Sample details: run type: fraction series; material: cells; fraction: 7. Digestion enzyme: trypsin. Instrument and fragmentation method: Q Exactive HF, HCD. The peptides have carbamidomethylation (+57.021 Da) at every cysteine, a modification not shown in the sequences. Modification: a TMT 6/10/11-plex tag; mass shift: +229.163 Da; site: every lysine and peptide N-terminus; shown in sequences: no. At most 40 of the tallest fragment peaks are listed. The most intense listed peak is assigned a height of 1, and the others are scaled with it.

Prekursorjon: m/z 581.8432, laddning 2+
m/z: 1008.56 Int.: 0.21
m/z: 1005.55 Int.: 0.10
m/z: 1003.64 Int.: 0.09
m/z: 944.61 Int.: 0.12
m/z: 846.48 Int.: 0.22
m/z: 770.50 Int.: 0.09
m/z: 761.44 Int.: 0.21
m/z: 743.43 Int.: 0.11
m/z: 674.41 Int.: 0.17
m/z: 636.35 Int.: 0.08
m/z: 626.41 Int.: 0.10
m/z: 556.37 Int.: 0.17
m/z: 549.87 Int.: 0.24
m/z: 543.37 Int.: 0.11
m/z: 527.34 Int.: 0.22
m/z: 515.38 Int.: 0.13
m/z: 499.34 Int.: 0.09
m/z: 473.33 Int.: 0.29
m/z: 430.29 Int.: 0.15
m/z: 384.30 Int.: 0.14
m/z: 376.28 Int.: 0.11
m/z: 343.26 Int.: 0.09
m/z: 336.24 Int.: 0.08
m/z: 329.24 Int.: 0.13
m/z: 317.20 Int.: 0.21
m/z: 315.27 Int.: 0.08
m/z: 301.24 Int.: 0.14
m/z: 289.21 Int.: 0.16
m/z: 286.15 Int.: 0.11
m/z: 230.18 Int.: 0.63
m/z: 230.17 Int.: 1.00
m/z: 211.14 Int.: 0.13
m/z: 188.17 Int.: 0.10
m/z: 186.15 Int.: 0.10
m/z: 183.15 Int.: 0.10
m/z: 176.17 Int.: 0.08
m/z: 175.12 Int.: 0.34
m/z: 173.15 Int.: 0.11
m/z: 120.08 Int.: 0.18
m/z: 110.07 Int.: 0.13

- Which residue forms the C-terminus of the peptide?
  The residue is arginine (R).

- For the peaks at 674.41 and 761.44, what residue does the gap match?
  gap=87.03; residue=serine (S); residue mass=87.03

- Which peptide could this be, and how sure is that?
  SPLFSVQR (confident, 99%)

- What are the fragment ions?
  [(175.12, "y1"), (636.35, "y5"), (846.48, "y7"), (317.20, "b1"), (527.34, "b3"), (674.41, "b4"), (761.44, "b5"), (286.15, "y2-17"), (743.43, "b5-18"), (289.21, "a1"), (499.34, "a3"), (120.08, "imm(F)"), (230.17, "intact tag")]